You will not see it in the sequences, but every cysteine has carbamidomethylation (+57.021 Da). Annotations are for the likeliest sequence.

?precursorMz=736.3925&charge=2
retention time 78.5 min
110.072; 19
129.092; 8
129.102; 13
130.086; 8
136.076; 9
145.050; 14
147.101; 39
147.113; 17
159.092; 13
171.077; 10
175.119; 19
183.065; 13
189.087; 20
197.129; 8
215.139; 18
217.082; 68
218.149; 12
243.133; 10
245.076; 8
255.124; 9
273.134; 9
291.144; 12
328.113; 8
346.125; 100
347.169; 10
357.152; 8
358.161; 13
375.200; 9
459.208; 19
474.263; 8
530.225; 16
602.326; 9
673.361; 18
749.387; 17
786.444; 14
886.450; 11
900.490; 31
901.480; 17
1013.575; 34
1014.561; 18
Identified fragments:
- y1-H2O, 129.102
- y1-NH3, 130.086
- y1, 147.113
- a2, 189.087
- internal-EI-CO, 215.139
- b2, 217.082
- y2, 218.149
- internal-EI, 243.133
- internal-DE, 245.076
- b3-H2O, 328.113
- b3, 346.125
- internal-NNQ, 357.152
- internal-DEI, 358.161
- b4, 459.208
- y6, 673.361
- y7, 786.444
- y8, 900.490
- y9, 1013.575
Top hit: TDEILNLNNQVAK, probability 99%
Modified residues: none | Formula: C62H106N18O23 | Share of listed intensity explained: 59% | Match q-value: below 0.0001 | Source protein: Cilia- and flagella-associated protein 73 (FAP73, M1V4Y8) | Residues: 197-209 | Neutral mass: 1470.770 Da | Order taken from the database: T1-D2, N8-V11

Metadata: The sample was sourced from Chlamydomonas reinhardtii. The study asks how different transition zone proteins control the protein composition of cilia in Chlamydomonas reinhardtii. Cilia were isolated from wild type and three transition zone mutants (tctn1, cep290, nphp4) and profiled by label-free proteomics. Conditions of this sample: strain: 21gr (CC-1690, mt+); genotype: wild type; material: cilia. The sample was digested using trypsin. Peptides were fragmented with HCD and the spectra were recorded on Q Exactive HF.